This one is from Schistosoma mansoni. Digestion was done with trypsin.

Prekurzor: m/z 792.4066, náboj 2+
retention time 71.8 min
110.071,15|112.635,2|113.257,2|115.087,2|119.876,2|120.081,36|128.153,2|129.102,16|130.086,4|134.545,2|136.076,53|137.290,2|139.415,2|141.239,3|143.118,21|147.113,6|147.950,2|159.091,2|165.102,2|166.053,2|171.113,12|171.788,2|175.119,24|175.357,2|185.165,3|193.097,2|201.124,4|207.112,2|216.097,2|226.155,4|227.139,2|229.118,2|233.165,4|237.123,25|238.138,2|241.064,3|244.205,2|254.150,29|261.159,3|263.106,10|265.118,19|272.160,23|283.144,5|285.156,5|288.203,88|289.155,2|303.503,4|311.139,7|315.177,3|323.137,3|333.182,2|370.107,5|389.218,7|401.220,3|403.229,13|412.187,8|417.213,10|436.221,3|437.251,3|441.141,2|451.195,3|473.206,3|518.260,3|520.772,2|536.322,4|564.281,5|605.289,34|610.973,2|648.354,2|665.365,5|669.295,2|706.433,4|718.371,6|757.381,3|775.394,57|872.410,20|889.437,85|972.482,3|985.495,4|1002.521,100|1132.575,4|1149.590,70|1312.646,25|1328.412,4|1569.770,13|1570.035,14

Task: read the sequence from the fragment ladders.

The 2+ precursor at m/z 792.4066 corresponds to a neutral mass of 1582.799 Da.

Reading the y ions from the C-terminus, with water plus a proton (19.018) as the start:
y1 175.119: +156.101 = R
y2 288.203: +113.084 = L/I
y3 403.229: +115.026 = D
y4 518.260: +115.031 = D
y5 605.289: +87.029 = S
y6 718.371: +113.082 = L/I
y7 775.394: +57.023 = G
y8 889.437: +114.043 = N
y9 1002.521: +113.084 = L/I
y10 1149.590: +147.069 = F
y11 1312.646: +163.056 = Y
Between the last y ion and the whole peptide (MH+): 271.16 = residues left unassigned

b series, reading in from the N-terminus, initial value a proton (1.007):
b2 171.113: +170.106 = a gap consistent with A + V, or G + L/I
b3 272.160: +101.047 = T

Partial sequence: <gap 170.106>TYFLNGLSDDLR. Read L as L or I.

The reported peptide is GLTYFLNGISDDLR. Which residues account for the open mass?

170.106 Da is GL, whose residues add up to 170.106.
Its calculated mass is 1582.799 Da, and the precursor gives 1582.799.

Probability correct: 99%
Assignments:
1002.521	y9+
288.203	y2+
889.437	y8+
1149.590	y10+
775.394	y7+
136.076	imm. Y
120.081	imm. F
605.289	y5+
254.150	b3-H2O+
237.123	internal-TY-CO
1312.646	y11+
175.119	y1+
272.160	b3+
143.118	a2+
872.410	y8-NH3+
265.118	internal-TY
403.229	y3+
171.113	b2+
417.213	b4-H2O+
412.187	internal-TYF
311.139	internal-YF
718.371	y6+
285.156	internal-LNG
283.144	internal-YF-CO
564.281	b5-H2O+
233.165	internal-FL-CO
985.495	y9-NH3+
201.124	internal-IS
518.260	y4+
757.381	y7-H2O+
436.221	y8-H2O++
261.159	internal-FL
229.118	internal-DL